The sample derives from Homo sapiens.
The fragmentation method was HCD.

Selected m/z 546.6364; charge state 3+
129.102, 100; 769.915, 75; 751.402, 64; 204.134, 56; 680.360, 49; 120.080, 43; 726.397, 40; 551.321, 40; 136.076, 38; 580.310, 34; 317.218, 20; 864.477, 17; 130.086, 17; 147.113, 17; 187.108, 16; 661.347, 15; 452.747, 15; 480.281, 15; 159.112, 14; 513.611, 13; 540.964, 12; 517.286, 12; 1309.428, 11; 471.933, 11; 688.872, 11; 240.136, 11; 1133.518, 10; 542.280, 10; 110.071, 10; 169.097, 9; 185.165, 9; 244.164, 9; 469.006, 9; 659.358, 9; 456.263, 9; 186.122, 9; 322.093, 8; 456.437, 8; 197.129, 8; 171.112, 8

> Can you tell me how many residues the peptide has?
The peptide has 14 residues.

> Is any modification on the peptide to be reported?
Yes, record carbamylation on the N-terminus.

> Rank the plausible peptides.
(carb)-LTKMKEIAEAYLGK
Reliability: secure, 99%

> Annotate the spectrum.
129.102: a1, 130.086: y1-NH3, 136.076: imm(Y), 147.113: y1, 159.112: y3++, 171.112: internal-LG, 186.122: y2-H2O, 187.108: y2-NH3, 204.134: y2, 240.136: b2-H2O, 317.218: y3, 480.281: y4, 517.286: b4, 540.964: precursor-NH3+++, 551.321: y5, 661.347: b11++, 680.360: y6, 751.402: y7, 864.477: y8

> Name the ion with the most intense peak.
m/z 129.102 corresponds to a1, i.e. the first residue (L), charge 1+, minus CO.

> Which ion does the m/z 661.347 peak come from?
Assignment for m/z 661.347: b11++, i.e. the first 11 residues (LTKMKEIAEAY), charge 2+.